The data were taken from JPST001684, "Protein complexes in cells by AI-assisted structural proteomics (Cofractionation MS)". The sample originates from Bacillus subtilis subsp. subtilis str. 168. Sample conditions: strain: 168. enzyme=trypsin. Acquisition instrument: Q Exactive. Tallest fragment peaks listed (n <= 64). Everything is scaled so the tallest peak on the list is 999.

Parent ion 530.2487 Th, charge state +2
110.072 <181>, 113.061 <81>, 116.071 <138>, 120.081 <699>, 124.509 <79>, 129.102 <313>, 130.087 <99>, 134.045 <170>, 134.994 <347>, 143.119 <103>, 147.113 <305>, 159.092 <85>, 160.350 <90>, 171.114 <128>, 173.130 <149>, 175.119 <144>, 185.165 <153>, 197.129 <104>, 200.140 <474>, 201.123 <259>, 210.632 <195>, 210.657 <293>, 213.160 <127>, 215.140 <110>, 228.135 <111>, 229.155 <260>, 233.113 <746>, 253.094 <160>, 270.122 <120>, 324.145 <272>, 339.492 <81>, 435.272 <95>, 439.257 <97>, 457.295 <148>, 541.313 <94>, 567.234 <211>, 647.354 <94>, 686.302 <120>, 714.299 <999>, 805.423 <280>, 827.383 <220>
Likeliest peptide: WHDQFIVD 98%
Calculated mass: 1058.4821 Da
Mass error: +0.7 ppm
Share of listed intensity explained: 46%
Bonds covered: 5 of 7
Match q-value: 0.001
Protein: Aspartate ammonia-lyase (ansB, P26899)
Protein positions: 89-96
Assigned peaks: 714.299 b5, 233.113 y2, 120.081 immonium F, 324.145 b2, 827.383 b6, 567.234 b4, 110.072 immonium H, 134.045 y1, 253.094 int. HD, 185.165 int. IV-28, 213.160 int. IV, 686.302 a5, 159.092 immonium W